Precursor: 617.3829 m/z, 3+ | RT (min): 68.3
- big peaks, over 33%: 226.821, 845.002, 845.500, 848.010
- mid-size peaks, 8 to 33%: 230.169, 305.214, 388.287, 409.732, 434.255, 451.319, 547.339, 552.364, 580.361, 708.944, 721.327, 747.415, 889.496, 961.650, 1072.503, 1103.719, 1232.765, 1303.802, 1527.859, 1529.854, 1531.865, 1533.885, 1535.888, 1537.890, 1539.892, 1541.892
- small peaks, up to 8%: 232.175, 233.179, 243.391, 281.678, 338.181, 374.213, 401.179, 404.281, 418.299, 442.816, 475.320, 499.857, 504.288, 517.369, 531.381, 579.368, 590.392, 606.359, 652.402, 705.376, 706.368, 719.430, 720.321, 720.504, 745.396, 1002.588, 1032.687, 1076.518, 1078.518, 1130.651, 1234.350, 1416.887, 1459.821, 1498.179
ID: [TMTpro]-ELAEAAIQLK[TMTpro]R
Chance of being right: 0.99
Mods: a TMTpro tag on the N-terminus and a TMTpro tag on K10
Matched intensity: 21%
Bonds covered: 8 of 10
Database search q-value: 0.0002
Source protein: Na/Pi-cotransporter family protein (Bd2221, Q6ML05)
Species: Bdellovibrio bacteriovorus
Observed mass: 1849.127 Da
Order not fixed by the main ion series: L9-R11
Matched peaks:
708.944,y10²⁺
889.496,b6
434.255,b1
305.214,cleaved tag
747.415,b4
1232.765,y8
552.364,y7²⁺
1103.719,y7
1303.802,y9
547.339,b2
961.650,y5
1032.687,y6
590.392,a3
652.402,y9²⁺
719.430,a4
1416.887,y10
1130.651,b8
720.504,y3
1002.588,b7

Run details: The sample was taken from Bdellovibrio bacteriovorus HD100. Conditions of this sample: strain: HD100 and K-12 MG1655; material: cell pellet; genotype: wild type; medium: Ca/HEPES buffer. Protease: trypsin. Mass spectrometer: Orbitrap Fusion Lumos.